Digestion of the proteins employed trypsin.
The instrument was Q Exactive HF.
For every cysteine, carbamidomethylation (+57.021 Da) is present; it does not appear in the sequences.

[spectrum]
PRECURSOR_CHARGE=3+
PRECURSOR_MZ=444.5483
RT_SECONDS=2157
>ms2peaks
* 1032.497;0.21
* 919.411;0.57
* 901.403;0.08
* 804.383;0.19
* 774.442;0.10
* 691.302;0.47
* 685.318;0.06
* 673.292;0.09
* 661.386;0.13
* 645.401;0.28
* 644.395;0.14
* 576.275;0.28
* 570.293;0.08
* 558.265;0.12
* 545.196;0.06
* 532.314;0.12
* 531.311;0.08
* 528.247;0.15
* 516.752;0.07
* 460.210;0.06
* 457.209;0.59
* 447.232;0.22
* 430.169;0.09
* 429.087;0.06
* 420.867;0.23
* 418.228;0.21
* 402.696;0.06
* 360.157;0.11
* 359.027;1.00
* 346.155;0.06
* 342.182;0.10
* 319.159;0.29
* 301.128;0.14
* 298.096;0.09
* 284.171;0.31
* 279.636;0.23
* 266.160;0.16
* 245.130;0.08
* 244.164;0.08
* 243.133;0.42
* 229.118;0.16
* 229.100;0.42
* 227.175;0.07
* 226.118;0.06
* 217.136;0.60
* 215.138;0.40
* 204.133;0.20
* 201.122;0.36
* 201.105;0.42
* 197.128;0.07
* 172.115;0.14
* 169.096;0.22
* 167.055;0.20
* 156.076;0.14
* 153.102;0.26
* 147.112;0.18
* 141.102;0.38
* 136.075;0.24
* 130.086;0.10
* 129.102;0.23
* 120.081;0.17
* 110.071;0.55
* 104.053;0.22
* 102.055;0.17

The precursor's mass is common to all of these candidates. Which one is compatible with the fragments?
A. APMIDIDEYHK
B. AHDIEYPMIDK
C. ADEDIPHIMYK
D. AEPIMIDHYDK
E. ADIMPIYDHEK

A fits best. Compare the matched b and y ions: 14 for A, 1 for B, 1 for C, 1 for D and 9 for E.

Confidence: 99%
Peak identities: 457.209 int(PMID) | 919.411 y7 | 110.071 Imm-H | 691.302 y5 | 141.102 a2 | 284.171 y2 | 576.275 y4 | 136.075 Imm-Y | 129.102 y1-H2O | 420.867 y10³⁺ | 279.636 y4-H2O²⁺ | 104.053 Imm-M | 169.096 b2 | 447.232 y3 | 1032.497 y8 | 804.383 y6 | 147.112 y1 | 102.055 Imm-E | 266.160 y2-H2O | 528.247 b5 | 558.265 y4-H2O | 360.157 int(MID) | 130.086 y1-NH3 | 342.182 int(PMI) | 673.292 y5-H2O | 430.169 int(EYH) | 570.293 int(PMIDI) | 901.403 y7-H2O | 516.752 y8²⁺ | 545.196 int(DEYH) | 460.210 y7²⁺ | 402.696 y6²⁺ | 346.155 y5²⁺ | 685.318 int(PMIDID)